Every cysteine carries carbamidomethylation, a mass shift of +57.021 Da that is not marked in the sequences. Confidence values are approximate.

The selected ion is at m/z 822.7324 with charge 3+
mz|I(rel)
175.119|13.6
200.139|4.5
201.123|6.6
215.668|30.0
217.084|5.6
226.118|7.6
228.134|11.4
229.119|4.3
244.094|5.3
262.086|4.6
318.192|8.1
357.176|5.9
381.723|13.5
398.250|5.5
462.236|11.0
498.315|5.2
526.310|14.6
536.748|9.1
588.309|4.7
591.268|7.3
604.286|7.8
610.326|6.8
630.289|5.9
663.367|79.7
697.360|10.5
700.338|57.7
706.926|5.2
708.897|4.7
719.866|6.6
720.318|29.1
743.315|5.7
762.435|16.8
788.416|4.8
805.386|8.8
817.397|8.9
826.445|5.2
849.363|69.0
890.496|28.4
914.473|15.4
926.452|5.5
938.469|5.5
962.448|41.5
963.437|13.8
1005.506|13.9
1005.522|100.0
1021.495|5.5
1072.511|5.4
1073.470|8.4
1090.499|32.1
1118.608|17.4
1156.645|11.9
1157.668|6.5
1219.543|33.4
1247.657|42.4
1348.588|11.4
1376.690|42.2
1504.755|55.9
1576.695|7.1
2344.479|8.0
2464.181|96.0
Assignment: RIQQHVQDLEEQLEEEEGTR
Match probability: 99%
Lower-ranked matches: none in contention
Chemical formula: C101H164N32O40
Explained intensity: 66%
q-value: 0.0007
Stretches of unproven order: R1-Q3, E17-T19
Fragment matches: b8 at 1005.522, b5 at 663.367, y7 at 849.363, b12 at 1504.755, b10 at 1247.657, b11 at 1376.690, y8 at 962.448, y10 at 1219.543, y9 at 1090.499, y6 at 720.318, b7 at 890.496, b9 at 1118.608, b6 at 762.435, b4 at 526.310, y1 at 175.119, b6++ at 381.723, int(VQ) at 228.134, y11 at 1348.588, y4 at 462.236, y9-H2O++ at 536.748, y9-NH3 at 1073.470, y5 at 591.268, y13 at 1576.695, int(DL-CO) at 201.123, int(QDL) at 357.176, b3 at 398.250, b15++ at 938.469, int(QD) at 244.094, a4 at 498.315, int(VQ-CO) at 200.139, int(DL) at 229.119

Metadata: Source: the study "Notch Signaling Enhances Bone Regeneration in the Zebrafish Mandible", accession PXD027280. The sample is from Danio rerio. Experimental condition: material: regenerating mandible tissue. The proteins were cleaved with trypsin. These spectra were measured on Q Exactive HF. Where isotope peaks gave a fragment's charge, it was converted to its singly charged m/z.